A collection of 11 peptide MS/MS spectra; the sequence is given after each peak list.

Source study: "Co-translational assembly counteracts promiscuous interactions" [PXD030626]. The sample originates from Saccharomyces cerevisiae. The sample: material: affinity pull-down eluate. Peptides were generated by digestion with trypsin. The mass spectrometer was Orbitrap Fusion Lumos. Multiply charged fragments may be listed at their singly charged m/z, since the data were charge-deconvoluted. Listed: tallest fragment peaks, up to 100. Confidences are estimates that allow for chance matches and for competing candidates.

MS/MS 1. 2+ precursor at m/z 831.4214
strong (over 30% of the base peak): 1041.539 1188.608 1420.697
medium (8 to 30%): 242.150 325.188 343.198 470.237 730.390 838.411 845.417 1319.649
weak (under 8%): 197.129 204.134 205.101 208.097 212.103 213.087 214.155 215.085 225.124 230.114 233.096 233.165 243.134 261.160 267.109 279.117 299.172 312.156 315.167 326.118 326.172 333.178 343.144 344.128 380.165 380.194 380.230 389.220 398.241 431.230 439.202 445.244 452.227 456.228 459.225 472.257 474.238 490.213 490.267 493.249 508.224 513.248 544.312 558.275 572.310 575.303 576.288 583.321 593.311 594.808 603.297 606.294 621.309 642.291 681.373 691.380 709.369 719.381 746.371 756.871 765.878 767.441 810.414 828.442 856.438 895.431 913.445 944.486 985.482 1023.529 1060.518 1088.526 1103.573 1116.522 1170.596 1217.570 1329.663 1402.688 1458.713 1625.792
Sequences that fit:
* LQTMFPVDFIHEGK | 99%
Intensity explained: 82% | Protein: Acetyl-CoA carboxylase (ACC1, Q00955) | Organism: Saccharomyces cerevisiae | Specificity: one end was not made by the enzyme
Labelled peaks: 197.13 is internal PV, 204.13 is y2, 205.10 is internal TM-CO, 212.10 is internal QT-H2O, 214.16 is a2, 215.09 is internal TM-H2O, 225.12 is b2-NH3, 230.11 is internal QT, 233.10 is internal TM, 233.17 is internal FI-CO, 242.15 is b2, 261.16 is internal FI, 267.11 is internal HE, 279.12 is internal MF, 312.16 is internal PVD, 315.17 is y3-H2O, 325.19 is b3-H2O, 326.17 is b3-NH3, 333.18 is y3, 343.20 is b3, 380.17 is internal TMF, 380.19 is internal IHE, 452.23 is y4-H2O, 456.23 is b4-H2O, 459.23 is internal FPVD, 470.24 is y4, 474.24 is b4, 508.22 is internal QTMF, 513.25 is internal DFIH, 572.31 is internal PVDFI, 583.32 is y5, 593.31 is a5, 594.81 is y10 2+, 603.30 is b5-H2O, 621.31 is b5, 709.37 is internal PVDFIH, 730.39 is y6, 765.88 is y13-H2O 2+, 845.42 is y7, 944.49 is y8, 1023.53 is y9-H2O, 1041.54 is y9, 1170.60 is y10-H2O, 1188.61 is y10, 1319.65 is y11, 1329.66 is b11, 1402.69 is y12-H2O, 1420.70 is y12, 1458.71 is b12

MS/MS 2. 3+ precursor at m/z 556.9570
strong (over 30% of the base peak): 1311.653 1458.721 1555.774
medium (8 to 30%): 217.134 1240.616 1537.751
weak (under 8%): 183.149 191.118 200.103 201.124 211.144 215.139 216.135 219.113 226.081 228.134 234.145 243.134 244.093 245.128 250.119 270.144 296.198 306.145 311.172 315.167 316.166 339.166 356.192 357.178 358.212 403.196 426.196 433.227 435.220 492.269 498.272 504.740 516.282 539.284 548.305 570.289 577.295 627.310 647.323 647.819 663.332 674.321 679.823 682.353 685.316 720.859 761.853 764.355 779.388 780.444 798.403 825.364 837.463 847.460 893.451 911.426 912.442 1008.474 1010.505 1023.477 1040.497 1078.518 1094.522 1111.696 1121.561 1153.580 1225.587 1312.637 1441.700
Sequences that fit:
* LPFASLQNLDISNSK with a sodium ion in place of a proton (+21.982 Da) (unlocalised) | 90%
Protein: Nucleoporin NUP159 (NUP159, P40477) | Organism: Saccharomyces cerevisiae
Labelled peaks: 183.15 is a2, 191.12 is internal FA-CO, 201.12 is internal SL, 211.14 is b2, 216.14 is y2-H2O, 217.13 is internal PF-CO, 219.11 is internal FA, 228.13 is internal NL, 234.15 is y2, 245.13 is internal PF, 306.15 is internal FAS, 315.17 is internal ISN, 316.17 is internal PFA, 356.19 is internal LQN, 358.21 is b3, 403.20 is internal PFAS, 435.22 is y4, 498.27 is b5-H2O, 516.28 is b5, 548.31 is y5, 577.30 is y10 2+, 647.32 is y12-H2O 2+, 647.82 is y12-NH3 2+, 685.32 is y6, 720.86 is y13-H2O 2+, 798.40 is y7, 912.44 is y8, 1023.48 is y9-NH3, 1040.50 is y9, 1121.56 is b10, 1153.58 is y10, 1240.62 is y11, 1311.65 is y12, 1441.70 is y13-NH3, 1458.72 is y13, 1537.75 is y14-H2O, 1555.77 is y14

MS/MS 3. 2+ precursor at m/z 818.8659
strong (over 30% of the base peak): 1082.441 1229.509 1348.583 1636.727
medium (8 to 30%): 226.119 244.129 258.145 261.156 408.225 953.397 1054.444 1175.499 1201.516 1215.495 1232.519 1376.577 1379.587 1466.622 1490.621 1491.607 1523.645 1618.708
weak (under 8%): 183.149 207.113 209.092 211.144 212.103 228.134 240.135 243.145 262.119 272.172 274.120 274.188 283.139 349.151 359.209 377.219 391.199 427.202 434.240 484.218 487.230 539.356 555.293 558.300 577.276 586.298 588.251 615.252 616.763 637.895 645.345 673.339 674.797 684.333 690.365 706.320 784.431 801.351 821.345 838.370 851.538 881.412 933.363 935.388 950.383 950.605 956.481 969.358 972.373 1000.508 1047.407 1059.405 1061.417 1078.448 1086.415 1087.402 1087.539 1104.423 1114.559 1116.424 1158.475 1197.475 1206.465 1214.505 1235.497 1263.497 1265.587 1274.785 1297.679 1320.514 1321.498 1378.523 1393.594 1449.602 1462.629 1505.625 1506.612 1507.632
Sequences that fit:
* IGSFGPQEDEFFNK, carrying a sodium ion in place of a proton (+21.982 Da) at an undetermined site | 90%
Protein: Acetyl-CoA carboxylase (ACC1, Q00955) | Organism: Saccharomyces cerevisiae
Labelled peaks: 226.12 is internal PQ, 240.14 is b3-H2O, 243.15 is y2-H2O, 244.13 is y2-NH3, 258.15 is b3, 261.16 is y2, 262.12 is internal FN, 283.14 is internal GPQ, 349.15 is internal GSFG, 391.20 is y3-NH3, 408.23 is y3, 555.29 is y4, 588.25 is y9 2+, 616.76 is y10 2+, 684.33 is y5, 821.35 is y6, 933.36 is y7-NH3, 935.39 is b9-H2O, 950.38 is y7, 953.40 is b9, 1054.44 is a10, 1061.42 is y8-NH3, 1078.45 is y8, 1082.44 is b10, 1158.48 is y9-NH3, 1175.50 is y9, 1201.52 is a11, 1214.51 is y10-H2O, 1215.50 is y10-NH3, 1229.51 is b11, 1232.52 is y10, 1348.58 is a12, 1376.58 is b12, 1379.59 is y11, 1449.60 is y12-NH3, 1462.63 is a13, 1466.62 is y12, 1490.62 is b13, 1505.63 is y13-H2O, 1506.61 is y13-NH3, 1523.65 is y13, 1636.73 is p

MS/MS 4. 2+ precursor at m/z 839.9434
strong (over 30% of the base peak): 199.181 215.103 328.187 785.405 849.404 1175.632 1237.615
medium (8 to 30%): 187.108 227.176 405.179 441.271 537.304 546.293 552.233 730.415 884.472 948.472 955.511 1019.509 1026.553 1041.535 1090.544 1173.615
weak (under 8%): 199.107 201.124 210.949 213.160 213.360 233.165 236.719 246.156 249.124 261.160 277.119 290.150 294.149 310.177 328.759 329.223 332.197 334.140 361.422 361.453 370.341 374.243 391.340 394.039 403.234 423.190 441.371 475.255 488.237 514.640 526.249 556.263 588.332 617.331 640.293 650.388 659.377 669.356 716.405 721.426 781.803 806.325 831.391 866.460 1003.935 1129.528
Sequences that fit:
* DVLIFAAVPSIEEM[Oxidation]K picked at isotope +1 | 99%
Intensity explained: 76% | Protein: Elongator complex protein 1 (IKI3, Q06706) | Organism: Saccharomyces cerevisiae
Labelled peaks: 187.11 is a2, 199.18 is internal LI-CO, 201.12 is internal SI, 213.16 is internal VL, 215.10 is b2, 227.18 is internal LI, 233.17 is internal IF-CO, 261.16 is internal IF, 277.12 is y2-NH3, 290.15 is internal FAA, 294.15 is y2, 310.18 is b3-H2O, 328.19 is b3, 332.20 is internal IFA, 374.24 is internal LIF, 403.23 is internal IFAA, 405.18 is y3-H2O, 423.19 is y3, 441.27 is b4, 488.24 is y4-CH4SO, 552.23 is y4, 556.26 is internal PSIEE, 659.38 is b6, 730.42 is b7, 785.41 is y7-CH4SO, 831.39 is y7-H2O, 849.40 is y7, 884.47 is y8-CH4SO, 948.47 is y8, 955.51 is y9-CH4SO, 1019.51 is y9, 1026.55 is y10-CH4SO, 1090.54 is y10, 1173.62 is y11-CH4SO, 1237.62 is y11

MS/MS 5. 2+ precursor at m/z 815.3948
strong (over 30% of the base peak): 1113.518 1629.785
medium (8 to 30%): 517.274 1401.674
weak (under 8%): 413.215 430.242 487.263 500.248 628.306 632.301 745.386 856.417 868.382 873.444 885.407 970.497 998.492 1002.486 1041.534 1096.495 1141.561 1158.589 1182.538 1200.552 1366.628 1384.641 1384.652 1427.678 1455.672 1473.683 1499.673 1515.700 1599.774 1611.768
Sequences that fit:
* LDNEREQLDSPSAR | 99%
Intensity explained: 93% | Protein: DNA-directed RNA polymerase I subunit RPA190 (RPA190, P10964) | Organism: Saccharomyces cerevisiae | Specificity: one end was not made by the enzyme
Labelled peaks: 413.22 is y4-NH3, 430.24 is y4, 500.25 is y5-NH3, 517.27 is y5, 628.31 is b5, 632.30 is y6, 745.39 is y7, 856.42 is y8-NH3, 868.38 is b7-NH3, 873.44 is y8, 885.41 is b7, 970.50 is a8, 998.49 is b8, 1002.49 is y9, 1096.50 is b9-NH3, 1113.52 is b9, 1141.56 is y10-NH3, 1158.59 is y10, 1182.54 is b10-H2O, 1200.55 is b10, 1366.63 is b12-H2O, 1384.64 is b12, 1401.67 is y12, 1427.68 is a13, 1455.67 is b13, 1499.67 is y13-NH3, 1629.79 is p

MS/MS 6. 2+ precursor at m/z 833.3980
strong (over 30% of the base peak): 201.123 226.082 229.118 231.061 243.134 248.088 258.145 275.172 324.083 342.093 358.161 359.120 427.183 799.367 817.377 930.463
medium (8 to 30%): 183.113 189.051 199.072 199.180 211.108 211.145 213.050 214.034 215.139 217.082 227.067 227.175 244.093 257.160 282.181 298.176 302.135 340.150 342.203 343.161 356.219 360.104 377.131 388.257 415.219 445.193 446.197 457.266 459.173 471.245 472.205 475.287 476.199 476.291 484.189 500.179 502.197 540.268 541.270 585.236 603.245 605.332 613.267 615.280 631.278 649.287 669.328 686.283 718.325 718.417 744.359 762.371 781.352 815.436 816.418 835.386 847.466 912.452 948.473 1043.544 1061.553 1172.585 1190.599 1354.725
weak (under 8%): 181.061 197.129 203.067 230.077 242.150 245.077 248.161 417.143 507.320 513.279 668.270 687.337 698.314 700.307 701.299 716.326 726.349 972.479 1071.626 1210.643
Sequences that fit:
* LSVDSMTTLLEVEND | 99%
Intensity explained: 40% | Protein: Acetyl-CoA carboxylase (ACC1, Q00955) | Organism: Saccharomyces cerevisiae | Specificity: one end was not made by the enzyme
Labelled peaks: 183.11 is b2-H2O, 201.12 is b2, 230.08 is y2-H2O, 231.06 is y2-NH3, 248.09 is y2, 282.18 is b3-H2O, 302.14 is internal SVD, 340.15 is internal EVE-H2O, 342.20 is internal LEV, 343.16 is internal VEN, 356.22 is internal LLE, 358.16 is internal EVE, 359.12 is y3-H2O, 360.10 is y3-NH3, 377.13 is y3, 415.22 is b4, 457.27 is internal TLLE, 459.17 is y4-NH3, 471.25 is internal LEVE, 472.21 is internal EVEN, 476.20 is y4, 615.28 is b6-H2O, 701.30 is y6-NH3, 716.33 is b7-H2O, 718.33 is y6, 817.38 is b8-H2O, 835.39 is b8, 930.46 is b9-H2O, 948.47 is b9, 1043.54 is b10-H2O, 1061.55 is b10, 1172.59 is b11-H2O, 1190.60 is b11

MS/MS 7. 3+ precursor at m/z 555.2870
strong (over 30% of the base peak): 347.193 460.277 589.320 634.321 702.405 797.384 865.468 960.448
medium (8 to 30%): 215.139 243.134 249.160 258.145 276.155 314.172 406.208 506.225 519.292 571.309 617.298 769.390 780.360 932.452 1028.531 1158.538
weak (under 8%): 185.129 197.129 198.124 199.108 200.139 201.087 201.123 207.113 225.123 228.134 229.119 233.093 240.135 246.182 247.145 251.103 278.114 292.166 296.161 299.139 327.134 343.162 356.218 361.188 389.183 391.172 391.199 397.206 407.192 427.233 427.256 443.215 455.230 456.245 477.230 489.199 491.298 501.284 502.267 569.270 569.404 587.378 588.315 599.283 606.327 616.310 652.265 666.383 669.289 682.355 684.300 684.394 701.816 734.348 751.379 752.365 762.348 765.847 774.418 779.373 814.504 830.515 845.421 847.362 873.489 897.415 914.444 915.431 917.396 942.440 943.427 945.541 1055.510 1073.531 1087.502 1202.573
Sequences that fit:
* KYNLDYYLEIAEK picked at isotope +2 | 99%
Intensity explained: 84% | Protein: Pyruvate carboxylase 1 (PYC1, P11154) | Organism: Saccharomyces cerevisiae
Labelled peaks: 185.13 is internal IA, 200.14 is internal NL-CO, 201.09 is internal AE, 201.12 is internal LD-CO, 215.14 is internal LE-CO, 225.12 is internal LE-H2O, 228.13 is internal NL, 229.12 is internal LD, 243.13 is internal LE, 258.15 is y2-H2O, 276.16 is y2, 278.11 is internal YN, 292.17 is b2, 296.16 is internal EIA-H2O, 299.14 is internal YY-CO, 314.17 is internal EIA, 327.13 is internal YY, 343.16 is internal NLD, 347.19 is y3, 356.22 is internal LEI, 389.18 is b3-NH3, 391.20 is internal YNL, 406.21 is b3, 427.26 is internal LEIA, 443.22 is internal EIAE, 460.28 is y4, 491.30 is a4, 501.28 is b4-H2O, 502.27 is b4-NH3, 506.23 is internal YNLD, 519.29 is b4, 571.31 is y5-H2O, 589.32 is y5, 606.33 is a5, 616.31 is b5-H2O, 617.30 is b5-NH3, 634.32 is b5, 684.39 is y6-H2O, 702.41 is y6, 769.39 is a6, 779.37 is b6-H2O, 780.36 is b6-NH3, 797.38 is b6, 865.47 is y7, 932.45 is a7, 942.44 is b7-H2O, 943.43 is b7-NH3, 960.45 is b7, 1028.53 is y8, 1073.53 is b8, 1202.57 is b9

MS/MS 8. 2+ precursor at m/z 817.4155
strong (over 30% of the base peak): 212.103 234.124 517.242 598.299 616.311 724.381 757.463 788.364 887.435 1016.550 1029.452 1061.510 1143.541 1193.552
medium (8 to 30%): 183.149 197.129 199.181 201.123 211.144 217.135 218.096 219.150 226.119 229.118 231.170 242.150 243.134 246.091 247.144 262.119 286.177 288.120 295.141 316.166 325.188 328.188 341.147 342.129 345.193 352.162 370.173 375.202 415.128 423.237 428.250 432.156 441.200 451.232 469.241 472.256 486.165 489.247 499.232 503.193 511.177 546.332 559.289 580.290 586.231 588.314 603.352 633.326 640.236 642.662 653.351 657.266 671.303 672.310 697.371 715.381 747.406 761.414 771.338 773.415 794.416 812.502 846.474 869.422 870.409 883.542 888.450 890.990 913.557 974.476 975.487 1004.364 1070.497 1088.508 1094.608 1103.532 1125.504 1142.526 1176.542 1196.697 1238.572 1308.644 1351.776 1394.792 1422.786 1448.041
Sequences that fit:
* NMDAATALVGSGPAFVL | 99%
Intensity explained: 19% | Protein: Pyrroline-5-carboxylate reductase (PRO3, P32263) | Organism: Saccharomyces cerevisiae | Specificity: one end was not made by the enzyme
Labelled peaks: 218.10 is a2, 231.17 is y2, 246.09 is b2, 415.13 is b4-NH3, 432.16 is b4, 486.17 is b5-NH3, 503.19 is b5, 546.33 is y5, 586.23 is b6-H2O, 603.35 is y6, 657.27 is b7-H2O, 747.41 is y8, 771.34 is b8-NH3, 788.36 is b8, 846.47 is y9, 869.42 is b9-H2O, 870.41 is b9-NH3, 887.44 is b9, 1070.50 is b12-H2O, 1088.51 is b12

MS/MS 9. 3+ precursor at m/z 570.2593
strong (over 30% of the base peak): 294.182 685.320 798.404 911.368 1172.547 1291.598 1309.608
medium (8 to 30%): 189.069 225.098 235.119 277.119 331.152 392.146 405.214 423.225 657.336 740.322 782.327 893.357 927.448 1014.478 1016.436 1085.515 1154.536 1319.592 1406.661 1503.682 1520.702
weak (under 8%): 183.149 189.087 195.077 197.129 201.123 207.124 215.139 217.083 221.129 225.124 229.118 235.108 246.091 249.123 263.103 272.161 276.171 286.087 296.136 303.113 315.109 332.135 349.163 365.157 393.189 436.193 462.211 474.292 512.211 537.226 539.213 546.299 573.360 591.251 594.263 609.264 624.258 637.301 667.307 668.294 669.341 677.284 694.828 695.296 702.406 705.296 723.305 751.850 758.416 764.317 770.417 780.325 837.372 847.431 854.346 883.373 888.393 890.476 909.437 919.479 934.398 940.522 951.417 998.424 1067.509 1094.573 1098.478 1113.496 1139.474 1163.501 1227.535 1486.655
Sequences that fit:
* GMNPHSASEIDFEFK | 99%
Intensity explained: 80% | Protein: Acetyl-CoA carboxylase (ACC1, Q00955) | Organism: Saccharomyces cerevisiae | Specificity: one end was not made by the enzyme
Labelled peaks: 189.07 is b2, 189.09 is internal SE-CO, 201.12 is internal ID-CO, 207.12 is internal PH-CO, 217.08 is internal SE, 225.10 is internal HS, 229.12 is internal ID, 235.11 is internal DF-CO, 235.12 is internal PH, 246.09 is internal MN, 249.12 is internal FE-CO, 263.10 is internal DF, 276.17 is y2-H2O, 277.12 is internal FE, 286.09 is b3-NH3, 294.18 is y2, 296.14 is internal HSA, 303.11 is b3, 349.16 is internal NPH, 392.15 is internal DFE, 393.19 is internal PHSA, 405.21 is y3-H2O, 423.23 is y3, 436.19 is internal NPHS, 537.23 is b5, 539.21 is internal DFEF, 609.26 is internal PHSASE, 624.26 is b6, 667.31 is y5-H2O, 668.29 is y5-NH3, 677.28 is b7-H2O, 685.32 is y5, 694.83 is y12-H2O 2+, 695.30 is b7, 751.85 is y13-H2O 2+, 764.32 is b8-H2O, 782.33 is b8, 798.40 is y6, 883.37 is a9, 893.36 is b9-H2O, 909.44 is y7-H2O, 911.37 is b9, 927.45 is y7, 1014.48 is y8, 1067.51 is y9-H2O, 1085.52 is y9, 1139.47 is b11, 1154.54 is y10-H2O, 1172.55 is y10, 1291.60 is y11-H2O, 1309.61 is y11, 1406.66 is y12, 1503.68 is y13-NH3, 1520.70 is y13

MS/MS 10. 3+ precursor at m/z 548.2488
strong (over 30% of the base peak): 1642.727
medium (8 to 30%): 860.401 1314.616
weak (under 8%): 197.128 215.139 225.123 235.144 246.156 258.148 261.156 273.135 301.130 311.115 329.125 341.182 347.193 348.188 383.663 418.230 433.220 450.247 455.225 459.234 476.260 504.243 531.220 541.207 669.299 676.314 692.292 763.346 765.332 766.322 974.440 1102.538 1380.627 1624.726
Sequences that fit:
* [Formyl]-YHPDKNPSEEAAEK | 85%
Intensity explained: 82% | Protein: Mitochondrial protein import protein MAS5 (YDJ1, P25491) | Organism: Saccharomyces cerevisiae
Labelled peaks: 258.15 is y2-H2O, 301.13 is a2, 311.12 is b2-H2O, 329.13 is b2, 341.18 is internal PDK, 347.19 is y3, 383.66 is b6-NH3 2+, 418.23 is y4, 455.23 is internal PDKN, 541.21 is b4, 669.30 is b5, 676.31 is y6, 763.35 is y7, 765.33 is b6-H2O, 766.32 is b6-NH3, 860.40 is y8, 974.44 is y9, 1102.54 is y10, 1314.62 is y12, 1642.73 is p

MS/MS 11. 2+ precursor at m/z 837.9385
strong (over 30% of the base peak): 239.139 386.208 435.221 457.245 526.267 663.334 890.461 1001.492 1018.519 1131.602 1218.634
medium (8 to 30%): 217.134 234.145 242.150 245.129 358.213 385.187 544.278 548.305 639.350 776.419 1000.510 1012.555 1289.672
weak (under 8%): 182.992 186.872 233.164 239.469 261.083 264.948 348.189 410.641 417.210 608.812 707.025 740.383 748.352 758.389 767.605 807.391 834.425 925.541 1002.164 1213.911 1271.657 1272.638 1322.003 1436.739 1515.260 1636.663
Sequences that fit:
* [Formyl]-LPFASLQNLDISNSK | 90%
Intensity explained: 84% | Protein: Nucleoporin NUP159 (NUP159, P40477) | Organism: Saccharomyces cerevisiae
Labelled peaks: 217.13 is internal PF-CO, 234.15 is y2, 239.14 is b2, 242.15 is internal LQ, 245.13 is internal PF, 348.19 is y3, 358.21 is a3, 386.21 is b3, 417.21 is y4-H2O, 435.22 is y4, 457.25 is b4, 526.27 is b5-H2O, 544.28 is b5, 548.31 is y5, 639.35 is b6-H2O, 663.33 is y6, 776.42 is y7, 890.46 is y8, 1000.51 is y9-H2O, 1001.49 is y9-NH3, 1012.56 is b9, 1018.52 is y9, 1131.60 is y10, 1218.63 is y11, 1271.66 is y12-H2O, 1272.64 is y12-NH3, 1289.67 is y12, 1436.74 is y13